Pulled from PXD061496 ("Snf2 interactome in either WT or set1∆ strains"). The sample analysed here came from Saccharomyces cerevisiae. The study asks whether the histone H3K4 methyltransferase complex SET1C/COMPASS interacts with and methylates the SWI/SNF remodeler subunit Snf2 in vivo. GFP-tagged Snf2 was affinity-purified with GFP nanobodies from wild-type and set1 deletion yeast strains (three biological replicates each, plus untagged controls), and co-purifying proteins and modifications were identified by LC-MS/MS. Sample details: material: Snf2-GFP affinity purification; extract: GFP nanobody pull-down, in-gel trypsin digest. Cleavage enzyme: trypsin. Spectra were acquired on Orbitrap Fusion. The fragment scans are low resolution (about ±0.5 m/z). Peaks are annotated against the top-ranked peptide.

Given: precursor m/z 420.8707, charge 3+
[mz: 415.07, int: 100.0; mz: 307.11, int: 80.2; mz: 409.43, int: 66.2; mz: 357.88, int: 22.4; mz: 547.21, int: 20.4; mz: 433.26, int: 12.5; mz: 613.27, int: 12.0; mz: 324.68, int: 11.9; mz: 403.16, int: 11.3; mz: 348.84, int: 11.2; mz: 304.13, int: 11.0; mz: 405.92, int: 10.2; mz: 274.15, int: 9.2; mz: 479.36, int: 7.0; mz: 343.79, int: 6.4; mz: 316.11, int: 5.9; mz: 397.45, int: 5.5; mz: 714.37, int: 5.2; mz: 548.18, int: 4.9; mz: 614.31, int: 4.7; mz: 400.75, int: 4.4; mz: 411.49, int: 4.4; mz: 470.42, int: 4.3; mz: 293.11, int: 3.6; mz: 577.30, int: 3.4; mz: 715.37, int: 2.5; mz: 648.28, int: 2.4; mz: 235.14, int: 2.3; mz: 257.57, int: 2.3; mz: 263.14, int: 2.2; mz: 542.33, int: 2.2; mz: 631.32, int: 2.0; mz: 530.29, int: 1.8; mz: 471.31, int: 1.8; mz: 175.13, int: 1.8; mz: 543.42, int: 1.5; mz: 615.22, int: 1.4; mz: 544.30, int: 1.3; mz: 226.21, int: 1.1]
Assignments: 175.13: y1+ | 274.15: y4++ | 304.13: y2+ | 307.11: b5++ | 324.68: y5++ | 348.84: b6-H2O++ | 357.88: b6++ | 405.92: b7-H2O++ | 433.26: y3+ | 479.36: b8++ | 542.33: b4+ | 547.21: y4+ | 548.18: y4+ iso1 | 613.27: b5+ | 614.31: b5+ iso1 | 648.28: y5+ | 714.37: b6+ | 715.37: b6+ iso1
Top candidate: [Carbamidomethyl]-SHIFATNEER, probability 0.55 or SH[Carbamidomethyl]IFATNEER, probability 0.20 or another sequence or form, probability 0.25
Same sequence; the site is what is uncertain.